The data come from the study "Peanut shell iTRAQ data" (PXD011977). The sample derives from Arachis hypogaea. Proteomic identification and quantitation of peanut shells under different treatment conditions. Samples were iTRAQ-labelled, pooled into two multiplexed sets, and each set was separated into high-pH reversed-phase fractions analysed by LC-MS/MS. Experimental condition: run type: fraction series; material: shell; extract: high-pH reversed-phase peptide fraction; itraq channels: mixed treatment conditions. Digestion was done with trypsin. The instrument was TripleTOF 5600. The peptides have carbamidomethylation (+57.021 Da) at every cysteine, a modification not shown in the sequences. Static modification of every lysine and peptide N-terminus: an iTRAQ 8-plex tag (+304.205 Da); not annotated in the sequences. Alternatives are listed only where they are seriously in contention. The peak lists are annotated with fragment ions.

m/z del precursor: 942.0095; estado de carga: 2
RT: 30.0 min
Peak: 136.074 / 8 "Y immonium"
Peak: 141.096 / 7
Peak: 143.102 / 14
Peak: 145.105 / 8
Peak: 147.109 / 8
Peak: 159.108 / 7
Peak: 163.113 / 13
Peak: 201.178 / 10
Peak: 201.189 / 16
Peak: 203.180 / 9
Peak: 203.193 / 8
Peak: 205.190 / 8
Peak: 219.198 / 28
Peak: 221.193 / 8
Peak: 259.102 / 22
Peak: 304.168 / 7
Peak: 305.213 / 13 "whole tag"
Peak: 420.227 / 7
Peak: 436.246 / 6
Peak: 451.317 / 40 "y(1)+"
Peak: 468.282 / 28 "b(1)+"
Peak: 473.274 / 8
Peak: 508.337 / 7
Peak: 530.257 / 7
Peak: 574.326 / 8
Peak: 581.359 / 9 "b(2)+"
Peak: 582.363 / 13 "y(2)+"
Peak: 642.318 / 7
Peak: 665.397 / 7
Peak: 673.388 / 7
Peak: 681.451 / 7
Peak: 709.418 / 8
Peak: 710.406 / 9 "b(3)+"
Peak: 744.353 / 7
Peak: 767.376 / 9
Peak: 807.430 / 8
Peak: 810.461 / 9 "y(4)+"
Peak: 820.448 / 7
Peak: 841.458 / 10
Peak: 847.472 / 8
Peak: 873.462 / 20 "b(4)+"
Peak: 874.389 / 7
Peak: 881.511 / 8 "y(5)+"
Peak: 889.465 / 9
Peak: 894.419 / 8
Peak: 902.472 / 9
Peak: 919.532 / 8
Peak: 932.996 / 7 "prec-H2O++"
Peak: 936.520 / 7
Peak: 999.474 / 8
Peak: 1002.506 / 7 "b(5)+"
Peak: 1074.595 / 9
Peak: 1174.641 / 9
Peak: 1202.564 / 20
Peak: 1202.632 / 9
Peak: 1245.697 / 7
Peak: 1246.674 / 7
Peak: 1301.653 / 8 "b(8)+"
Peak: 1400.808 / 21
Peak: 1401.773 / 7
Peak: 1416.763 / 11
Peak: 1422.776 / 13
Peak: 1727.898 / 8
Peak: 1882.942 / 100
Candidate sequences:
  YLEYEAEVMK: 0.99
Calculated monoisotopic mass: 1882.0008 Da; Precursor error: +2.0 ppm; Bond coverage: 8 of 9